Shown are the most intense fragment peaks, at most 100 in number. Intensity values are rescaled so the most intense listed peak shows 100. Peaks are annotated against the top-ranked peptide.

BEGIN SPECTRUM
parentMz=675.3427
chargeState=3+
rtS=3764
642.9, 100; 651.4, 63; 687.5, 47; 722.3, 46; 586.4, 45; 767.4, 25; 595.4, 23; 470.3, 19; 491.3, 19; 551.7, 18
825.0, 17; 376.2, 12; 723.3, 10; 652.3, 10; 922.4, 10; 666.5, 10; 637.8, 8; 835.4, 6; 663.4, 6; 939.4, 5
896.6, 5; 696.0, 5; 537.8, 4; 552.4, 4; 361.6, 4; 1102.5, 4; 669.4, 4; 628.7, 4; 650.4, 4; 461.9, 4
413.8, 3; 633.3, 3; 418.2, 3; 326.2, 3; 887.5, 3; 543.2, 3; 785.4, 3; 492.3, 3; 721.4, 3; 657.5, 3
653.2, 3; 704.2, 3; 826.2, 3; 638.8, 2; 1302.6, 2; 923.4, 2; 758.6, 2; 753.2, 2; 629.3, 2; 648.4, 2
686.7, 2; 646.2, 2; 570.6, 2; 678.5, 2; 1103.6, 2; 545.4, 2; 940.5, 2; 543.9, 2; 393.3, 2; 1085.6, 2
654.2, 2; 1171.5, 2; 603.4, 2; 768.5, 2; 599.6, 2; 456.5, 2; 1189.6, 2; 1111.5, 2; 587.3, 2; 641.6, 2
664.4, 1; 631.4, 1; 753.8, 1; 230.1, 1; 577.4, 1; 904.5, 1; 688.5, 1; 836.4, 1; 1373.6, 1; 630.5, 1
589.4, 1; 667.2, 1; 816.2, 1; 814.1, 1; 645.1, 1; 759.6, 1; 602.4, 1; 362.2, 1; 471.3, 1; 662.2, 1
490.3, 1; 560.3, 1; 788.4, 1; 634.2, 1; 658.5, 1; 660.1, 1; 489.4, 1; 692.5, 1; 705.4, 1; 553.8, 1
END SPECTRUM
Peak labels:
- y1 +K(tmt), 376.2
- y2 +D, 491.3
- y3 +C(cam), 651.4
- y3^2, 326.2
- y4 +A, 722.3
- y5 +I, 835.4
- y5^2, 418.2
- y6 +S, 922.4
- y10^2, 721.4
- b5^2, 413.8
- b6 +L, 939.4
- b6^2, 470.3
- b7 +Y, 1102.5
- b7^2, 551.7
- b8^2 +S, 595.4
- b9 +I, 1302.6
- b10^2 +A, 687.5
- b11^2 +C(cam), 767.4
- b12^2 +D, 825.0
- y3-H2O, 633.3
- b8-H2O^2, 586.4
- b9-H2O^2, 642.9
- y2 isotope, 492.3
- y3-H2O isotope, 634.2
- y3 isotope, 652.3
- y4 isotope, 723.3
- y5 isotope, 836.4
- y6 isotope, 923.4
- b6 isotope, 940.5
- b7 isotope, 1103.6
Best match: (tmt)-HESENLYSIAC(cam)DK(tmt)
ID confidence: almost certain
Molecular formula: C81[13C]8H140N20[15N]2O29S | Protein's organism: Homo sapiens | Neutral mass: 2023.006 Da

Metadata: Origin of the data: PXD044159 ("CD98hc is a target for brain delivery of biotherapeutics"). The sample was sourced from Homo sapiens. The digestion used trypsin. Instrument: Orbitrap Fusion, CID. Fragment m/z values are accurate only to about 0.5.